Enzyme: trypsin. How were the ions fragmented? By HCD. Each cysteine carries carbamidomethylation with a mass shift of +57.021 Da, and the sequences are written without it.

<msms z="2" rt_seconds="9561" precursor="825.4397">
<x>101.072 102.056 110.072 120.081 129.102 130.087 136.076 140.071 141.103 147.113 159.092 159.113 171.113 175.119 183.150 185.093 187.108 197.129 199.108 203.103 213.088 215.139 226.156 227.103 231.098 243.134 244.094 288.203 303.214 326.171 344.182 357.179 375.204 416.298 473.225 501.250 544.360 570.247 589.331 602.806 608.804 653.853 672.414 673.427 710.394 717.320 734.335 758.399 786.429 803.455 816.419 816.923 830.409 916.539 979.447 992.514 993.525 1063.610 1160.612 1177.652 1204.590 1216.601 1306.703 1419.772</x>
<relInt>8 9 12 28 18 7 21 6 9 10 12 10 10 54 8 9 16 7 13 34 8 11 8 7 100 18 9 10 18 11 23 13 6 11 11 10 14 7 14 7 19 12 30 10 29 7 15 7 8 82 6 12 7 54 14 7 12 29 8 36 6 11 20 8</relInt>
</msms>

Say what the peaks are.
175.119 (y1), 303.214 (y2), 416.298 (y3), 544.360 (y4), 672.414 (y5), 803.455 (y6), 916.539 (y7), 1063.610 (y8), 1177.652 (y9), 589.331 (y9(2+)), 1306.703 (y10), 653.853 (y10(2+)), 1419.772 (y11), 710.394 (y11(2+)), 231.098 (b2), 344.182 (b3), 473.225 (b4), 734.335 (b6), 786.429 (y6-NH3), 213.088 (b2-H2O), 326.171 (b3-H2O), 570.247 (b5-NH3), 203.103 (a2), 816.923 (precursor-NH3(2+)), 215.139 (internal EL-CO), 243.134 (internal EL), 244.094 (internal EN), 357.179 (internal LEN), 375.204 (internal NFI), 501.250 (internal IMQQ), 101.072 (immonium Q), 102.056 (immonium E), 120.081 (immonium F)

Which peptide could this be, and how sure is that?
TELENFIMQQIKR (99%)

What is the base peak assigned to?
m/z 231.098 = b2; the first 2 residues (TE), charge 1+.